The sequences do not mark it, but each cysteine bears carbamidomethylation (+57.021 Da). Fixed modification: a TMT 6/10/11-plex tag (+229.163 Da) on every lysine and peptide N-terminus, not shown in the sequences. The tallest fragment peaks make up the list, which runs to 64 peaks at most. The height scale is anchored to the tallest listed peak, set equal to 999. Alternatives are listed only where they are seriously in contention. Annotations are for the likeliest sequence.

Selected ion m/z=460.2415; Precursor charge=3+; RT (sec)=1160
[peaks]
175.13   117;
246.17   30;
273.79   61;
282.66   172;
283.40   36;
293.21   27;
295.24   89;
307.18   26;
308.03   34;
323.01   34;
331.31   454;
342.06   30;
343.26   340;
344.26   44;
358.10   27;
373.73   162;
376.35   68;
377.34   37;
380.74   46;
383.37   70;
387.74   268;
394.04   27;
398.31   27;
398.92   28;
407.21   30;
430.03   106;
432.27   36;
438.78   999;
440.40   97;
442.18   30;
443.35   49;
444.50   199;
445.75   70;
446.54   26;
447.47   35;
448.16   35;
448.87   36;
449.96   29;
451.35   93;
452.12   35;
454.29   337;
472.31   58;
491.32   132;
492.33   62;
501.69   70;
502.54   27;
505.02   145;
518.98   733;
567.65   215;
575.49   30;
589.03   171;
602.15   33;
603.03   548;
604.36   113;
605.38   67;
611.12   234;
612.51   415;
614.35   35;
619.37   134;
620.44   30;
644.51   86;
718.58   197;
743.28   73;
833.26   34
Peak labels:
mz,ion
175.13,y1
246.17,y2
331.31,b3++
343.26,y3
380.74,b4++
472.31,y4
518.98,b6++
567.65,b7++
603.03,b8++
619.37,y5
620.44,y5 13C
718.58,y6
Interpretation: CRDVFEPAR
Confidence: very high
Modified residues: only the fixed ones | Elemental formula: C56[13C]4H96N17[15N]O17S | Calculated monoisotopic mass: 1377.7026 Da | Bond coverage: 6 of 8 | Protein: ADP-ribosylhydrolase ARH3 (ADPRS, Q9NX46) | Taxon: Homo sapiens | Measured neutral mass: 1377.703 Da

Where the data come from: In terms of species, the sample is from Homo sapiens. The digestion used trypsin. Precursors were fragmented using CID; instrument: Orbitrap Fusion. Fragment tolerance: 0.5 m/z.